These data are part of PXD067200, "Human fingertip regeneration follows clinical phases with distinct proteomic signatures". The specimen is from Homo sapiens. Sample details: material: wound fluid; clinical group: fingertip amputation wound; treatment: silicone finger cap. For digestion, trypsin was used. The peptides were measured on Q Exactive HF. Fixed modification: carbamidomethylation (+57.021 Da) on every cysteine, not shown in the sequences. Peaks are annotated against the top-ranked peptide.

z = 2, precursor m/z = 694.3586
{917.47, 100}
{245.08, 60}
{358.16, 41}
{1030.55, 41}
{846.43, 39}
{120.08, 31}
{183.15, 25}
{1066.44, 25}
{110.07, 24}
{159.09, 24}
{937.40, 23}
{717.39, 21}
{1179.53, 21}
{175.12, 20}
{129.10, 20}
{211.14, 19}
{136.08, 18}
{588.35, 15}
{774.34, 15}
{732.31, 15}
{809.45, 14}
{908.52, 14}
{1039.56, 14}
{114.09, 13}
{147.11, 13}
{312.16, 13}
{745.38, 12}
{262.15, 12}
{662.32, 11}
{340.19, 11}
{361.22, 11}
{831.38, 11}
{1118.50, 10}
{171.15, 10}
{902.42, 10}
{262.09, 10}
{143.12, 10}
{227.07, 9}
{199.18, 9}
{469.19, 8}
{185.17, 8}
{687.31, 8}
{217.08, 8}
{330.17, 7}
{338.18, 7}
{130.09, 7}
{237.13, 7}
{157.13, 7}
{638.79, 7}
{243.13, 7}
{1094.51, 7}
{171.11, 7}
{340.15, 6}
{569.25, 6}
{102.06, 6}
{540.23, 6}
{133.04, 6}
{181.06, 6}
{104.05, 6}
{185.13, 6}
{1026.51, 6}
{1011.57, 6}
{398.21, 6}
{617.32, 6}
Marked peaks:
y1 +R: 175.12
y2 +S: 262.15
y3 +V: 361.22
y5 +NI: 588.35
y6 +E: 717.39
y7 +E: 846.43
y8 +A: 917.47
y9 +I: 1030.55
b2 +ED: 245.08
b3 +I: 358.16
b2-H2O: 227.07
b3-H2O: 340.15
a1: 102.06
a2: 217.08
a3: 330.17
internal IA-CO: 157.13
internal IA: 185.13
Putative peptide: EDIIAEENIVSR
Certainty: 99%
Mods: none | Matched intensity: 42% | Bonds covered: 9 of 11 | Protein match: Complement C3 (C3, P01024) | Protein's organism: Homo sapiens